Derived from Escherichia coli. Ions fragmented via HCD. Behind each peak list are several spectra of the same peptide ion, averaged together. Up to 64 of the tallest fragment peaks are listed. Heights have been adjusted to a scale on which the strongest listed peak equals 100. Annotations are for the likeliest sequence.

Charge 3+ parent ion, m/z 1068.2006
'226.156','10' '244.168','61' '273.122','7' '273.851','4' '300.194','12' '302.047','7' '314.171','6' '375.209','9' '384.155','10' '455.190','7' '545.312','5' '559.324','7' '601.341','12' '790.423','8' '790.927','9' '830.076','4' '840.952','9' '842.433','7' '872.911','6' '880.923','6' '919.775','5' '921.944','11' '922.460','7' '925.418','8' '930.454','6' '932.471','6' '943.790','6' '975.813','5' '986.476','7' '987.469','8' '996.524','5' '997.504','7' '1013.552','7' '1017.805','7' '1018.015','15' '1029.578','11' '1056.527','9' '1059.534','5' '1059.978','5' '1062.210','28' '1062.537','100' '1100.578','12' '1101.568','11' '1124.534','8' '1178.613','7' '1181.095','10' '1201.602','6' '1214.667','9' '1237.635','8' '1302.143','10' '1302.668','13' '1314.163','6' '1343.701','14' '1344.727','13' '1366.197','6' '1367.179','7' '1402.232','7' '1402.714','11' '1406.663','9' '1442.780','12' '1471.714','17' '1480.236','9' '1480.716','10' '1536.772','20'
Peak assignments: 1062.537 parent-NH3^3 | 244.168 y2 | 1062.210 parent-H2O^3 | 1471.714 b28-NH3^2 | 1343.701 y13 | 1302.668 b12 | 1442.780 y14 | 1029.578 y10 | 921.944 b17-NH3^2 | 226.156 y2-H2O | 1302.143 y24^2 | 384.155 b4-NH3 | 1181.095 y22^2 | 1480.716 b28^2 13C | 375.209 y3 | 790.927 y15^2 13C | 1480.236 b28^2 | 840.952 y16^2 | 1214.667 y12 | 1237.635 y23^2 | 1124.534 y21^2 | 790.423 y15^2 | 559.324 y5 | 842.433 b8 | 273.122 b3 | 455.190 b5-NH3 | 922.460 y17^2 | 986.476 b18-NH3^2 | 930.454 b17^2 | 880.923 b16^2 | 1366.197 y25^2 | 1314.163 b25-NH3^2 | 996.524 y28^3
Peptide matches:
* QSGQAKEILSEMGYTHVENAGGLKDIAMPK [99%]
Mods: none | Formula: C137H224N38O46S2 | Theoretical neutral mass: 3201.5798 Da | Protein: Thiosulfate sulfurtransferase PspE (pspE, P23857) | Residues: 72-101 | Organism: Escherichia coli | Residues whose order the peaks leave open: Q1-S2, Q4-A5, S10-M12, N19-A20, G21-D25, I26-A27, P29-K30